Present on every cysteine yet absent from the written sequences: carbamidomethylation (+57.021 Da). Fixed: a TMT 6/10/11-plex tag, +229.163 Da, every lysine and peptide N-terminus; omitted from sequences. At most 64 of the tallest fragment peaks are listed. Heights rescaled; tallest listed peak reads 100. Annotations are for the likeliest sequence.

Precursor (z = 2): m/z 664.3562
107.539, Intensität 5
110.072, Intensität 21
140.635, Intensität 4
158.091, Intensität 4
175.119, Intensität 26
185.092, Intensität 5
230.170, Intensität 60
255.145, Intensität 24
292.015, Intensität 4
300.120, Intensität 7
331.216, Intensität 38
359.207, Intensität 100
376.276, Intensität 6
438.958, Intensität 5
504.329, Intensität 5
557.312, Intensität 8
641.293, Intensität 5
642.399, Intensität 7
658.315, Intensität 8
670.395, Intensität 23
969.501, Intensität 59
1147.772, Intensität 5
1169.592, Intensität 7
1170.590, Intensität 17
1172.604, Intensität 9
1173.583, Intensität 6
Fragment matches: 175.119: y1; 658.315: y6; 359.207: b1; 557.312: b3; 670.395: b4; 969.501: b7; 158.091: y1-NH3; 255.145: y2-NH3; 641.293: y6-NH3; 331.216: a1; 642.399: a4; 185.092: int. PS; 300.120: int. PSD; 230.170: intact tag
Candidates, best first:
#1 EPTLPSDSPR (high)
PTMs: only the fixed ones
Elemental formula: C54[13C]4H95N14[15N]O20
Precursor mass error: -0.3 ppm
Cleavages seen: 5 of 9
Source protein: Non-receptor tyrosine-protein kinase TNK1 (TNK1, Q13470)
Protein positions: 89-98

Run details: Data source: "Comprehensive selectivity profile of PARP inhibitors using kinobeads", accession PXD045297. Organism: Homo sapiens. Conditions of this sample: material: lysate mix of HEK293, K-562, HepG2 cells and placenta; method: kinobeads pull-down, TMT labelled. Peptides were generated by digestion with trypsin.